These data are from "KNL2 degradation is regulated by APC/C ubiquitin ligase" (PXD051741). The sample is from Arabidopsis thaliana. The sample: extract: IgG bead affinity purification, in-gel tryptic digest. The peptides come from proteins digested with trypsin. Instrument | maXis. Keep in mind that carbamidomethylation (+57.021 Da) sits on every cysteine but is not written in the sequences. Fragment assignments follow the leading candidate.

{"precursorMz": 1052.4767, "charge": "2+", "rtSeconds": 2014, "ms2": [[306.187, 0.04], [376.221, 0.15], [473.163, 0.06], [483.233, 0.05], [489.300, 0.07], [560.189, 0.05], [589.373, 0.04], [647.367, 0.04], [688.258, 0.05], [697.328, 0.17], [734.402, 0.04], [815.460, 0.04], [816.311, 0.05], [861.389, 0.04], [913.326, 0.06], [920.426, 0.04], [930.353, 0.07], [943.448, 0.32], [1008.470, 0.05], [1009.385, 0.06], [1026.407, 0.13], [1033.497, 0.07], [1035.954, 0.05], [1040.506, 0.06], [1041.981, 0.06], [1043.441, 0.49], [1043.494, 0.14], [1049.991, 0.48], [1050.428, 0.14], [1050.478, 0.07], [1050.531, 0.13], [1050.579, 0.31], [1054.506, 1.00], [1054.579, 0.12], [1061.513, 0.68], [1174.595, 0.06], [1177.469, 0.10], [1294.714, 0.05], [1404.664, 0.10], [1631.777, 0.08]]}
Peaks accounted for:
376.22: y4
473.16: b4
489.30: y5
560.19: b5
647.37: y7
688.26: b6
734.40: y8
816.31: b7
913.33: b8-NH3
930.35: b8
1026.41: b9-NH3
1043.44: b9
1043.49: y11-H2O
1061.51: y11
1174.60: y12
1631.78: y16
Call: NDDQSQQNLPDDSASIAASK
Confidence in the match: near certain, 99%
Alternatives: none in contention
Precursor mass error: +1.7 ppm
Explained intensity: 38%
Bonds covered: 10 of 19
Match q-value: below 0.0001
Measured neutral mass: 2102.939 Da
Order not shown by the fragments: N1-Q4, P10-D12, A14-S15, A17-K20